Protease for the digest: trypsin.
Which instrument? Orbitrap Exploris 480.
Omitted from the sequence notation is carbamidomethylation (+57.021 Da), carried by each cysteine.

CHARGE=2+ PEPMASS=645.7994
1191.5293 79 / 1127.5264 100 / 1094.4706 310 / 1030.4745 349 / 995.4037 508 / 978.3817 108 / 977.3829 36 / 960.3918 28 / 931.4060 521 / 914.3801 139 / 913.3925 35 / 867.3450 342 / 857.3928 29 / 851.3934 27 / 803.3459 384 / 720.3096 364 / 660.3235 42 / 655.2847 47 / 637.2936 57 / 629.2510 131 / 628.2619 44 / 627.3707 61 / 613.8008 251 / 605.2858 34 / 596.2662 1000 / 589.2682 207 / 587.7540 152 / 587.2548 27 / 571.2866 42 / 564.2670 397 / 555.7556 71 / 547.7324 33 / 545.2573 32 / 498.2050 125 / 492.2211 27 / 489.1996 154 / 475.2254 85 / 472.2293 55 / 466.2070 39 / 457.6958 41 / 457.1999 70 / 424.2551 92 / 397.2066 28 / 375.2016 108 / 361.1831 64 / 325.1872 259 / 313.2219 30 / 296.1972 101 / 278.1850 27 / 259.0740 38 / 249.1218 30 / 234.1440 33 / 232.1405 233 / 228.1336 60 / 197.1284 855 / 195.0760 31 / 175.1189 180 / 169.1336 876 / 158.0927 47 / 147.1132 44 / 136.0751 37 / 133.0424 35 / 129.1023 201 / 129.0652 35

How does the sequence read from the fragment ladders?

With m/z 645.7994 and charge 2+, the precursor has a neutral mass of 1289.584 Da.

Series: y; read from: C-terminus; start: water plus a proton (19.018):
y1 175.1189: +156.1011 = R
y2 232.1405: +57.0216 = G
y3 361.1831: +129.0426 = E
y4 475.2254: +114.0423 = N
y5 589.2682: +114.0428 = N
y6 720.3096: +131.0414 = M
y7 867.3450: +147.0354 = M(+15.99)
y8 995.4037: +128.0587 = Q
y9 1094.4706: +99.0669 = V
y10 1191.5293: +97.0587 = P
Intact peptide (MH+) less the final y ion: 99.06 = V

b series (read from the N-terminus; start 1.007, a proton):
b2 197.1284: +196.1211 = a gap that could be P + V
b3 296.1972: +99.0688 = V
b4 424.2551: +128.0579 = Q
b5 571.2866: +147.0315 = M(+15.99)

Peptide match VPVQM(+15.99)MNNEGR; calc. mass 1289.586 Da.

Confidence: 0.99
What each peak is: y1-NH3 at 158.0927, a2 at 169.1336, y1 at 175.1189, b2 at 197.1284, internal-VQ at 228.1336, y2 at 232.1405, b3-H2O at 278.1850, b3 at 296.1972, internal-PVQ at 325.1872, y3 at 361.1831, b4 at 424.2551, y8-CH4SO++ at 466.2070, y4 at 475.2254, y8-H2O++ at 489.1996, y8++ at 498.2050, y10-CH4SO++ at 564.2670, b5 at 571.2866, y10-H2O++ at 587.2548, y10-NH3++ at 587.7540, y5 at 589.2682, y10++ at 596.2662, precursor-CH4SO++ at 613.8008, y6 at 720.3096, y7-CH4SO at 803.3459, y7 at 867.3450, b8-NH3 at 913.3925, y8-CH4SO at 931.4060, y8-NH3 at 978.3817, y8 at 995.4037, y9-CH4SO at 1030.4745, y9 at 1094.4706, y10-CH4SO at 1127.5264, y10 at 1191.5293